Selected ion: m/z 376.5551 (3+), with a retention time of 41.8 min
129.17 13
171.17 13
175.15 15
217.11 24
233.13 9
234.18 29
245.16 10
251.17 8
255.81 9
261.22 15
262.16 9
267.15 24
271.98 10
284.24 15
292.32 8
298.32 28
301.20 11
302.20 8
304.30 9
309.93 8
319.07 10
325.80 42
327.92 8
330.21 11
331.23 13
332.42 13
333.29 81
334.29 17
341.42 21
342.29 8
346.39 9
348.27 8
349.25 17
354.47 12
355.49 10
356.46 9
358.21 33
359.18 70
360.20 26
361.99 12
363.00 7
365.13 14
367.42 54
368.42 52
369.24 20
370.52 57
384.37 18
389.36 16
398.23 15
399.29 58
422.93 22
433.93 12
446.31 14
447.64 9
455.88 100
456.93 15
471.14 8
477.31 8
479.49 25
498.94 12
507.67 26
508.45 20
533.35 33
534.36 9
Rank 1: TPVPTVSLASR
ID confidence: possible, 55%
Also possible: GGRGRPTLASR (unlikely, 35%)
Peak labels (first sequence):
129.17 13 unknown
171.17 13 a2
175.15 15 y1
217.11 24 unknown
233.13 9 unknown
234.18 29 unknown
245.16 10 unknown
251.17 8 unknown
255.81 9 unknown
261.22 15 unknown
262.16 9 unknown
267.15 24 unknown
271.98 10 unknown
284.24 15 unknown
292.32 8 unknown
298.32 28 b3 or b6++
301.20 11 unknown
302.20 8 unknown
304.30 9 unknown
309.93 8 unknown
319.07 10 unknown
325.80 42 unknown
327.92 8 unknown
330.21 11 unknown
331.23 13 unknown
332.42 13 unknown
333.29 81 y3
334.29 17 unknown
341.42 21 unknown
342.29 8 unknown
346.39 9 unknown
348.27 8 unknown
349.25 17 unknown
354.47 12 unknown
355.49 10 unknown
356.46 9 unknown
358.21 33 unknown
359.18 70 unknown
360.20 26 unknown
361.99 12 unknown
363.00 7 unknown
365.13 14 unknown
367.42 54 y7++
368.42 52 unknown
369.24 20 unknown
370.52 57 unknown
384.37 18 unknown
389.36 16 unknown
398.23 15 unknown
399.29 58 unknown
422.93 22 unknown
433.93 12 b9++
446.31 14 y4
447.64 9 unknown
455.88 100 unknown
456.93 15 unknown
471.14 8 unknown
477.31 8 b10++
479.49 25 unknown
498.94 12 unknown
507.67 26 unknown
508.45 20 unknown
533.35 33 y5
534.36 9 y5 isotope

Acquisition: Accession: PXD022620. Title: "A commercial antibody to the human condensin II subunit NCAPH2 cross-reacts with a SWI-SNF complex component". Taxonomy: Homo sapiens. Sample details: extract: on-bead tryptic digest of immunoprecipitate; method: Orbitrap Fusion Lumos, 50 cm C18 column. Protease: trypsin. Fragmentation mode: CID. Expect fragment mass errors of up to 0.5 m/z.